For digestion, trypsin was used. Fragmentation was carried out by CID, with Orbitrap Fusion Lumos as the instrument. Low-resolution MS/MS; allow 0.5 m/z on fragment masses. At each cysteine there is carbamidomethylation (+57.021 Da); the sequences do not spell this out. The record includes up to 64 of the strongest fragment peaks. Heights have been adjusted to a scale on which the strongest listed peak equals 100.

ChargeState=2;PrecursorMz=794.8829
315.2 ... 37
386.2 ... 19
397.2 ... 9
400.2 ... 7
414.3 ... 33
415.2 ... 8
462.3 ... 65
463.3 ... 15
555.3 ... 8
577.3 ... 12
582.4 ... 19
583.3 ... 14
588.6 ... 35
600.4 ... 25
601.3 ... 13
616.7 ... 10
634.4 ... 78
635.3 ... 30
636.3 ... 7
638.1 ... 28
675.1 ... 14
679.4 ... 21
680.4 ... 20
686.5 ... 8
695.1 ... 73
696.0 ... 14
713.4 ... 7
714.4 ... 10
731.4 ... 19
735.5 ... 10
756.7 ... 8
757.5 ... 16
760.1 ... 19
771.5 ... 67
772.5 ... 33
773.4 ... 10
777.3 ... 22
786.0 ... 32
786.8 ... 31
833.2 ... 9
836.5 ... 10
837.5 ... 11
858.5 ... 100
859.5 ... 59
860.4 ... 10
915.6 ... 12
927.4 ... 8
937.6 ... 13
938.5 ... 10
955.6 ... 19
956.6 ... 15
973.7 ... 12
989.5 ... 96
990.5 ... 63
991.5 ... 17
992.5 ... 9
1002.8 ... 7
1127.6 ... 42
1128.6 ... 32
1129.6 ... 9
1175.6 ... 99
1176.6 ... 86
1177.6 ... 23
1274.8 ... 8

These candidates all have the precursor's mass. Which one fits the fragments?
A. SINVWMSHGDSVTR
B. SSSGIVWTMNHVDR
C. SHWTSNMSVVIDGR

A = SINVWMSHGDSVTR. The matched b and y ions number 18 for A, 3 for B and 4 for C.

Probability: 99%
Assignments: 462.3 = y4, 577.3 = y5, 634.4 = y6, 771.5 = y7, 858.5 = y8, 989.5 = y9, 1175.6 = y10, 588.6 = y10++, 1274.8 = y11, 638.1 = y11++, 695.1 = y12++, 315.2 = b3, 414.3 = b4, 600.4 = b5, 731.4 = b6, 955.6 = b8, 1127.6 = b10, 397.2 = b4-NH3, 582.4 = b5-H2O, 713.4 = b6-H2O, 714.4 = b6-NH3, 937.6 = b8-H2O, 386.2 = y7++ or a4, 786.0 = prec-H2O++, 786.8 = prec-NH3++, 415.2 = b4 13C, 463.3 = y4 13C, 601.3 = b5 13C, 635.3 = y6 13C, 772.5 = y7 13C, 859.5 = y8 13C, 990.5 = y9 13C, 1128.6 = b10 13C, 1176.6 = y10 13C